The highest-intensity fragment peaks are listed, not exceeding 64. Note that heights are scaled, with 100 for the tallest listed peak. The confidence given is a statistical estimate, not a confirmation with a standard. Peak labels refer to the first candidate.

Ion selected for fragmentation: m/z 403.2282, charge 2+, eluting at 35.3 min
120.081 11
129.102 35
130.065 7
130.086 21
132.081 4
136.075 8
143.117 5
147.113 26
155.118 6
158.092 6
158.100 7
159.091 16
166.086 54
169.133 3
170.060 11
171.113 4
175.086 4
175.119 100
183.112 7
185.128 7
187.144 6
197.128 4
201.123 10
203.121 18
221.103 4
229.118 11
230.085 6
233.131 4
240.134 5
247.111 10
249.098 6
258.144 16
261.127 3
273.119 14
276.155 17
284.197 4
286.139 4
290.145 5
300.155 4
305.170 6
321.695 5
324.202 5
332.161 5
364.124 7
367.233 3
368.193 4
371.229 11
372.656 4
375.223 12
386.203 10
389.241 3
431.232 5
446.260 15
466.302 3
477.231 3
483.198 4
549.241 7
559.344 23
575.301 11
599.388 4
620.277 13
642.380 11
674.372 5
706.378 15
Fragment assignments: y1-H2O (129.102); y1-NH3 (130.086); y1 (147.113); b2-CH4SO (183.112); b2 (247.111); y2-H2O (258.144); y2 (276.155); internal-IAV (284.197); internal-AVE (300.155); internal-M(ox)IA (332.161); b4-CH4SO (367.233); parent-CH4SO++ (371.229); y3 (375.223); b4 (431.232); y4 (446.260); b5-CH4SO (466.302); y5 (559.344); y6-CH4SO (642.380); y6 (706.378)
Top hit: VM(ox)IAVEK (0.99)
Modifications: oxidation on M2 | Formula: C35H64N8O11S | Precursor error: +0.4 ppm

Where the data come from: The sample was sourced from Marchantia polymorpha. Digestion enzyme: trypsin. Setup: Orbitrap Exploris 480, HCD.